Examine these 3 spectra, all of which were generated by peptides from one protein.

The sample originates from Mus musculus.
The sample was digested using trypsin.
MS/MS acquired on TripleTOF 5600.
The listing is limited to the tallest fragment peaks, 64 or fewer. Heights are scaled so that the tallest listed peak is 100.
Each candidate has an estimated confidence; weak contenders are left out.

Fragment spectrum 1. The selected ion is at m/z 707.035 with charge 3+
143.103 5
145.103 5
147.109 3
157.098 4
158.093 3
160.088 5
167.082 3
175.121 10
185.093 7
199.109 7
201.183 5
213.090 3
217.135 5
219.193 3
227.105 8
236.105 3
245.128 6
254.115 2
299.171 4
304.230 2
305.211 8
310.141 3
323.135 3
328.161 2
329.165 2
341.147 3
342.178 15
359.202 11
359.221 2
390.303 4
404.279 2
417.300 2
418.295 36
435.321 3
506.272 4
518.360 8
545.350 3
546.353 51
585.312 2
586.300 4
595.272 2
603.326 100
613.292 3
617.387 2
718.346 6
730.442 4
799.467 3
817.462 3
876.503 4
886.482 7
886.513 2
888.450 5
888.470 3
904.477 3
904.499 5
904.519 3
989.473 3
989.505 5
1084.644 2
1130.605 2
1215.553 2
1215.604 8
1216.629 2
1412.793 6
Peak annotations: 603.33 is y5 | 546.35 is b2 | 418.30 is b1 | 342.18 is y3-17 | 359.20 is y3 | 175.12 is y1 | 227.11 is internal PE | 518.36 is a2 | 305.21 is cleaved tag | 1215.60 is y11 | 185.09 is internal PS | 886.48 is b6-18 | 199.11 is internal PE-28 | 245.13 is y2-17 | 718.35 is y6 | 989.51 is y9 | 904.50 is b6 | 888.45 is y8 | 586.30 is y5-17 | 506.27 is y4 | 390.30 is a1 | 157.10 is internal PS-28 | 730.44 is b4 | 876.50 is a6 | 817.46 is b5 | 799.47 is b5-18 | 167.08 is internal PS-18 | 158.09 is y1-17 | 585.31 is y5-18 | 1130.61 is b8
Match: [iTRAQ8plex]-LQPSSSPETGLDPFPSR (99%)

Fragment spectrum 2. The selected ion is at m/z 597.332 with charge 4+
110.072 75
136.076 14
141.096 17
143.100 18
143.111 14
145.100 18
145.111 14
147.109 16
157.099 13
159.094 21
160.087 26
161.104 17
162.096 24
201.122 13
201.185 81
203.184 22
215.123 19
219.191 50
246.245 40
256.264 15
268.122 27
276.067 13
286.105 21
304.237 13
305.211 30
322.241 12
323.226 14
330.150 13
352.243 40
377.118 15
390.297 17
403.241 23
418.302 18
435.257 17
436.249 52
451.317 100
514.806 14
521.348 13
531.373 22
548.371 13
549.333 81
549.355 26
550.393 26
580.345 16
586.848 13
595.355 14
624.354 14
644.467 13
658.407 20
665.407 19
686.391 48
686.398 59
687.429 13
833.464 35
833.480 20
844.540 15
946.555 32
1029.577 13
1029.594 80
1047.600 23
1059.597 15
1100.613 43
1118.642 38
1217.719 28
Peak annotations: 451.32 is y1 | 549.33 is b2 | 1029.59 is b6-18 | 110.07 is immonium H | 686.40 is b3 | 436.25 is b1 | 1100.61 is b7-18 | 1118.64 is b7 | 833.46 is b4 | 946.56 is b5 | 305.21 is cleaved tag | 1217.72 is b8 | 550.39 is y2 | 1047.60 is b6 | 658.41 is a3 | 665.41 is y3 | 276.07 is internal C[Carbamidomethyl]D | 157.10 is internal VG | 521.35 is a2
Match: [iTRAQ8plex]-MLHFLTAVVGSTC[Carbamidomethyl]DVK[iTRAQ8plex] (99%)

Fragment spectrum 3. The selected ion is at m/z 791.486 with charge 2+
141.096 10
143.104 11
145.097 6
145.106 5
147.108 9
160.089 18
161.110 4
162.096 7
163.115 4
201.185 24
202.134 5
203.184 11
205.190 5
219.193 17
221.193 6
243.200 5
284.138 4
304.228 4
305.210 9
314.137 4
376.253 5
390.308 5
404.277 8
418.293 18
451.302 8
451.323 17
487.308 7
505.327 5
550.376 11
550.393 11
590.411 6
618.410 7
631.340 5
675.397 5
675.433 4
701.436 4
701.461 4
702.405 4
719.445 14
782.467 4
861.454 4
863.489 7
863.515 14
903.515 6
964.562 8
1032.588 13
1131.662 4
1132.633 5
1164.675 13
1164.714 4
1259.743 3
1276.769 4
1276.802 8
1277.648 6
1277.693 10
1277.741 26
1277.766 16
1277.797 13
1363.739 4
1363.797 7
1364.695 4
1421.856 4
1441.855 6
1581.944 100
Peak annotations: 418.29 is b1 | 451.32 is y1 | 863.52 is y5 | 1164.68 is y8 | 1032.59 is b7 | 550.39 is y2 | 305.21 is cleaved tag | 964.56 is y6 | 618.41 is b3 | 590.41 is a3 | 505.33 is b2 | 390.31 is a1 | 701.46 is b4-18 | 782.47 is prec-18(2+) | 314.14 is internal PTD | 1131.66 is b8
Match: [iTRAQ8plex]-LSLTPTDVK[iTRAQ8plex] (99%)

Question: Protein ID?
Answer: Ataxin-2-like protein (Atxn2l, Q7TQH0).

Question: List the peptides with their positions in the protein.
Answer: MLHFLTAVVGSTCDVK (121-136), LSLTPTDVK (502-510), LQPSSSPETGLDPFPSR (557-573).

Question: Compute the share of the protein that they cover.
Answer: Coverage = 42/1049 residues = 4%.